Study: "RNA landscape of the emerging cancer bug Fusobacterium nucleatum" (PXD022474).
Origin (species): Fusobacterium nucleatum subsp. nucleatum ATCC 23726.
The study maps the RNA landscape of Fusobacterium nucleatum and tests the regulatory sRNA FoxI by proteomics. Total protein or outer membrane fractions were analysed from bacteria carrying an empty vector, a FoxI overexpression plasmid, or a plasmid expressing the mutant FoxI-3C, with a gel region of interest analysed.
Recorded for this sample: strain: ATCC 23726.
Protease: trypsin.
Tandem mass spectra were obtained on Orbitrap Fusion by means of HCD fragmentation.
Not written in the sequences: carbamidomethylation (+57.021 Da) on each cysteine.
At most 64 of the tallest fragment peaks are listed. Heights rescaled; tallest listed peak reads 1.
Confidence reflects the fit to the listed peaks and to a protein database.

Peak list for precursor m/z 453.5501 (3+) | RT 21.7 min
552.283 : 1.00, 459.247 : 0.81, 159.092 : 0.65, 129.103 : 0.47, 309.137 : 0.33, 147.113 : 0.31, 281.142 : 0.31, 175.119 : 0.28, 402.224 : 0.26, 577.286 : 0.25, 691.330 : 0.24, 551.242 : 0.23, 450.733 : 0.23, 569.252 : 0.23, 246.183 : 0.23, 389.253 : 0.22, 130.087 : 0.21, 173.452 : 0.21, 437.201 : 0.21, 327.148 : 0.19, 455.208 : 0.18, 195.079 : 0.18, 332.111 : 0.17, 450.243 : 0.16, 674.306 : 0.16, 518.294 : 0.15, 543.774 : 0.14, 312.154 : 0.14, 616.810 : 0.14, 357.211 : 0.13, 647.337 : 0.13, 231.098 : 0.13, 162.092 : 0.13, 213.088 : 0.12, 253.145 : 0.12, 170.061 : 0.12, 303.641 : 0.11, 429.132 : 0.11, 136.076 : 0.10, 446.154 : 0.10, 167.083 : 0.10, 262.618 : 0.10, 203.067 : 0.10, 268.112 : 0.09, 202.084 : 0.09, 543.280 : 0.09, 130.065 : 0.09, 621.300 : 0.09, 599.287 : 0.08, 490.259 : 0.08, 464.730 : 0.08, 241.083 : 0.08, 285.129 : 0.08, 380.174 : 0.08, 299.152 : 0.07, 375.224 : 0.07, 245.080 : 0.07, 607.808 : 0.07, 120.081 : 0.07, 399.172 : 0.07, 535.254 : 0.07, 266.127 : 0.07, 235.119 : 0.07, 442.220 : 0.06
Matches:
* [+42.0106]-FHQNVNSDEVK (prob. 0.90)
PTMs: acetylation on the N-terminus
Calculated mass: 1357.6262 Da
Error: +1.6 ppm
Explained intensity: 36%
Species: Fusobacterium nucleatum
Precursor neutral mass: 1357.628 Da
Residues the ladder does not order: F1-H2
Annotation:
- Imm-F, 120.081
- y1-18, 129.103
- y1-17, 130.087
- y1, 147.113
- a1, 162.092
- y2, 246.183
- b4^2, 285.129
- a2, 299.152
- b2-18, 309.137
- b2, 327.148
- internal SDE, 332.111
- y3-18, 357.211
- y3, 375.224
- b3-18, 437.201
- internal NSDE, 446.154
- b3, 455.208
- y4, 490.259
- b4-18, 551.242
- b4, 569.252
- y5, 577.286
- y6-17, 674.306
- y6, 691.330